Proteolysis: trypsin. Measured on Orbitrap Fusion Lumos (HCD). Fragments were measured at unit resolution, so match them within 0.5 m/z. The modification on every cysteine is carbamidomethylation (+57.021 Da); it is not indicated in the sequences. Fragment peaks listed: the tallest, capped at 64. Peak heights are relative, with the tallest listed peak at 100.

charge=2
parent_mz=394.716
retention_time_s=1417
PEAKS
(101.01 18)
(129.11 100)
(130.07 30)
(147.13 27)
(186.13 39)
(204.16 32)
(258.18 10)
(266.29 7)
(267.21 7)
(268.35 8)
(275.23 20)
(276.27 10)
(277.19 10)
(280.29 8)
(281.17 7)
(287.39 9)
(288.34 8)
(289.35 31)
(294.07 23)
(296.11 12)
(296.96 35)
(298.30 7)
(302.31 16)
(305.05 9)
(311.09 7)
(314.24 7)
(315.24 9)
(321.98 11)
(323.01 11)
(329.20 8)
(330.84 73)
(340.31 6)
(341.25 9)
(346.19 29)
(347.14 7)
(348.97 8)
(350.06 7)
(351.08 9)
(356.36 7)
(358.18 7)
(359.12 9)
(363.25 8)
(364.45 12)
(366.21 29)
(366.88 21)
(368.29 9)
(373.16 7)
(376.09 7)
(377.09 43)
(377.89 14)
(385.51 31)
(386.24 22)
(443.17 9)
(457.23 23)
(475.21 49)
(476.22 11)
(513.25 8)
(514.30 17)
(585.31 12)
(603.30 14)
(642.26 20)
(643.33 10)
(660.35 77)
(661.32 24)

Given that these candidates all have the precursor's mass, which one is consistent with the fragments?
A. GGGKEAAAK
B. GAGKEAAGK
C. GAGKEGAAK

Answer B: GAGKEAAGK. b and y ions with a match: 5 for A, 18 for B and 15 for C.

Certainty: 0.99
Annotation: 129.11 = b(2), 660.35 = y(7), 330.84 = y(7)^2, 475.21 = y(5), 186.13 = b(3), 204.16 = y(2), 385.51 = precursor-H2O^2, 346.19 = y(4), 366.21 = y(8)^2, 147.13 = y(1), 661.32 = y(7)+i, 457.23 = y(5)-H2O, 642.26 = b(8), 275.23 = y(3), 101.01 = a(2), 514.30 = b(6), 302.31 = y(6)^2, 603.30 = y(6), 585.31 = b(7), 296.11 = b(4)-H2O, 476.22 = y(5)+i, 258.18 = y(3)-NH3, 443.17 = b(5), 329.20 = y(4)-NH3, 314.24 = b(4)